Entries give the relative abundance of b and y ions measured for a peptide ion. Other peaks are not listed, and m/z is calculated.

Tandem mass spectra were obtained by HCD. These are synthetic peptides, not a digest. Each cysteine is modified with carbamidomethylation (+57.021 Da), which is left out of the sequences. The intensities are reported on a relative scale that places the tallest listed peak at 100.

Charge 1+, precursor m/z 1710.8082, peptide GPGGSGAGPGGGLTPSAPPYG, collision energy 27
433.208 17 y4
688.330 12 y7
752.332 3 b11
789.378 5 y8
922.438 11 b13
1023.485 46 b14
1120.538 3 b15
1170.579 15 y13
1207.570 12 b16
1227.600 17 y14
1278.607 100 b17
1298.638 2 y15
1355.659 3 y16
1375.660 4 b18
1556.734 4 y19
1635.776 6 b20

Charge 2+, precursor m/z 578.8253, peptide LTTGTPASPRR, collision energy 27
175.119 48 y1
215.139 53 b2
342.201 51 y6++
392.725 8 y7++
421.236 11 y8++
428.273 8 y3
471.759 86 y9++
474.256 21 b5
515.305 6 y4
522.283 52 y10++
683.395 100 y6
784.442 7 y7
841.464 9 y8
942.512 25 y9
982.532 29 b10

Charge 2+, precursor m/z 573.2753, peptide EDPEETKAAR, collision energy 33
175.119 4 y1
245.077 3 b2
317.193 4 y3
338.193 3 y6++
445.288 2 y4
451.241 100 y8++
508.754 7 y9++
546.336 9 y5
675.378 11 y6
804.421 8 y7
901.474 10 y8

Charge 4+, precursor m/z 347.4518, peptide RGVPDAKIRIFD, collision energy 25
134.045 23 y1
214.130 100 b2
281.113 5 y2
313.198 69 b3
358.870 70 y9+++
396.242 9 y6++
431.761 27 y7++
489.274 35 y8++
525.278 10 b5
537.801 78 y9++
550.298 15 y4
663.382 23 y5
791.477 10 y6
862.515 12 y7
977.541 15 y8

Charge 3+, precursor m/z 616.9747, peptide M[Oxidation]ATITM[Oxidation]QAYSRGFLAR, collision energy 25
175.119 2 y1
219.080 40 b2
320.127 12 b3
485.267 9 y8++
520.785 3 y9++
584.815 9 y10++
658.332 14 y11++
708.856 73 y12++
765.398 57 y13++
815.922 100 y14++
851.441 21 y15++

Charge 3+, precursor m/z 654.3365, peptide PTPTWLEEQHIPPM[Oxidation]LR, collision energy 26
175.119 1 y1
199.108 37 b2
315.176 4 y5++
397.208 1 b4
440.247 3 y7++
532.291 2 y4
568.798 1 y9++
610.291 13 b10++
629.344 66 y5
633.319 9 y10++
666.833 5 b11++
689.861 5 y11++
696.372 1 b6
742.428 6 y6
782.901 17 y12++
825.414 1 b7
833.424 9 y13++
879.487 4 y7
881.951 100 y14++
932.475 8 y15++
1007.545 1 y8
1136.588 3 y9
1265.631 1 y10

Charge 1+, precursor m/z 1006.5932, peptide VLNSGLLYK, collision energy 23
423.260 53 y3
471.256 16 b5
536.344 10 y4
584.340 65 b6
593.366 26 y5
680.398 100 y6
697.424 79 b7
794.441 46 y7
860.488 64 b8

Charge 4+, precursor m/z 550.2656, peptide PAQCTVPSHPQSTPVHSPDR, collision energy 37
169.097 57 b2
175.119 86 y1
297.156 55 b3
306.148 52 y5++
387.199 54 y3
404.209 20 y7++
457.186 19 b4
474.231 93 y4
514.587 16 y14+++
558.234 15 b5
562.278 10 y10++
602.282 15 b11++
610.805 57 y11++
611.290 100 y5
657.302 13 b6
679.334 16 y12++
722.850 16 y13++
771.376 67 y14++
807.411 50 y7
908.458 14 y8
951.450 12 y17++
978.446 11 b9
995.490 27 y9
1220.602 50 y11

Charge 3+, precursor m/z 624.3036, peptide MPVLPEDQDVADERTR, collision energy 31
175.119 3 y1
216.638 1 y3++
229.101 4 b2
281.159 4 y4++
328.169 21 b3
423.725 5 y7++
441.253 6 b4
545.268 13 y9++
561.310 6 y4
602.781 5 y10++
667.303 3 y11++
715.829 100 y12++
772.371 29 y13++
821.905 25 y14++
846.443 4 y7
870.432 23 y15++

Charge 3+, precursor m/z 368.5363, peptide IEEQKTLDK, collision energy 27
147.113 74 y1
188.116 1 y3++
238.639 2 y4++
243.134 33 b2
262.140 75 y2
302.687 4 y5++
365.193 1 b6++
366.716 14 y6++
372.177 3 b3
375.224 36 y3
431.237 19 y7++
476.271 80 y4
479.248 5 b8++
495.759 100 y8++
500.235 1 b4
604.366 38 y5
628.330 1 b5
729.378 3 b6
732.425 21 y6
861.468 4 y7